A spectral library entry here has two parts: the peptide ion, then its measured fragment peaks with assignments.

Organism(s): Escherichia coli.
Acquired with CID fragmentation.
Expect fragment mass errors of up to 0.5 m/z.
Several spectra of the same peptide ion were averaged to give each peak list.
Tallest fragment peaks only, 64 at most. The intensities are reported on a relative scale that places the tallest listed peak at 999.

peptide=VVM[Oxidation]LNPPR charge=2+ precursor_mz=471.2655
171.1 61 a2
191.1 30
199.1 79 b2
261.2 68
272.3 46 y2
340.3 47
346.2 230 b3
347.4 31
358.1 36
360.2 32
369.3 999 y3
370.4 116 y3 M+1
372.3 294 y6²⁺
372.9 77
375.3 64
379.4 38
383.5 31
386.2 33
388.3 42
391.5 33
397.4 48
400.2 46
413.2 97
419.4 68
421.8 226 y7²⁺
427.2 52
431.1 63
432.3 42
435.4 45
436.5 44
439.5 104
440.2 35
442.7 33
443.4 59
444.3 30
481.0 41
483.3 311 y4
484.3 61 y4 M+1
495.3 69
519.0 32
526.1 37
528.2 63
545.4 66
548.5 37
556.2 124 b5-NH3
559.6 49
560.7 55
561.4 31
567.3 36
573.3 650 b5
574.3 131 b5 M+1
596.3 376 y5
597.4 100 y5 M+1
623.9 64
641.3 38
648.4 38
670.6 39
679.4 37
743.4 572 y6
744.4 157 y6 M+1
750.5 55
751.4 57
752.4 107
753.5 52
Match probability: 0.99

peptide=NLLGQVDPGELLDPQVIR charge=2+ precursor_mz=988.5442
341.1 106 b3
492.2 35
506.3 59
509.4 41 b5-NH3
512.3 49
513.3 76
526.4 68 b5
591.2 51
592.3 53
608.4 70 b6-NH3
609.3 37 b6-NH3 M+1
612.4 905 y5
613.5 248 y5 M+1
625.3 241 b6
626.5 55
723.4 58 b7-NH3
724.5 48
727.5 293 y6
728.4 126 y6 M+1
740.4 306 b7
814.8 43
840.6 96 y7
841.7 40 y7 M+1
875.5 144
894.5 39 b9
909.5 49
910.8 44
924.6 43
925.9 68
930.6 47
932.4 44
936.5 57 y8-NH3
953.5 297 y8
954.3 140
957.0 37
1023.6 95 b10
1024.5 77 b10 M+1
1025.5 49
1082.6 52 y9
1136.3 115 b11
1139.6 51 y10
1215.5 52
1232.7 53 b12-NH3
1233.7 66
1236.5 999 y11
1237.6 997
1238.7 223
1249.7 148 b12
1250.6 245
1294.5 42
1351.5 320 y12
1352.6 637
1353.6 70
1364.7 334 b13
1365.6 260 b13 M+1
1366.5 68
1450.7 108 y13
1451.8 117 y13 M+1
1452.6 65
1635.7 121 y15
1636.8 121 y15 M+1
1688.9 49 b16
1689.8 46 b16 M+1
1801.8 44 b17
Match probability: 0.99

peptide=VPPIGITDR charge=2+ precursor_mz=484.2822
169.1 53 a2
175.1 15 y1
197.0 102 b2
198.1 11
386.3 238 y7²⁺
387.0 18
391.1 29 y3
407.3 39 b4
408.3 10 b4 M+1
421.2 12
434.9 999 y8²⁺
435.9 37
454.2 10
464.4 18
466.3 17
467.4 22
468.3 10
474.8 100 p-H2O²⁺
475.6 51
476.4 30
504.2 25 y4
533.4 12
534.4 24
536.4 15
561.3 103 y5
562.4 19 y5 M+1
577.3 21 b6
674.4 22 y6
689.2 31
690.3 62
691.3 21
734.4 14
754.3 16
771.3 955 y7
772.4 283 y7 M+1
793.6 21 b8
868.5 13
Match probability: 0.99

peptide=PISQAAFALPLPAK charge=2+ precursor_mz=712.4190
211.1 49 b2
297.1 62 y3-H2O
298.2 72
315.2 563 y3
316.2 58
408.2 55 b4-H2O
426.2 152 b4
469.3 48 a5
479.3 73 b5-H2O
480.3 50
487.2 51
497.2 220 b5
525.3 999 y5
526.3 208 y5 M+1
533.2 100
533.9 52
550.2 69 b6-H2O
551.2 55
558.2 73
568.2 240 b6
569.4 56
638.4 527 y6
639.4 140 y6 M+1
653.3 51
655.2 72
668.5 73
669.1 102
671.2 79
680.3 48
681.3 58
689.3 63
694.3 110
695.1 104
697.3 59 b7-H2O
698.3 53
703.2 329 p-H2O²⁺
768.2 65 b8-H2O
769.3 75 b8-NH3
786.3 280 b8
787.3 99 b8 M+1
818.4 48
856.4 606 y8
857.4 215 y8 M+1
881.3 93 b9-H2O
882.3 79
899.3 473 b9
900.3 177 b9 M+1
927.4 607 y9
928.5 238 y9 M+1
996.3 64 b10
998.5 304 y10
999.6 148 y10 M+1
1048.7 63
1049.8 62
1082.5 57
1109.3 446 b11
1110.4 197 b11 M+1
1126.4 88 y11
1127.6 54 y11 M+1
1213.5 580 y12
1214.5 303 y12 M+1
1277.5 69 b13
1385.6 84
1386.7 57
Match probability: 0.99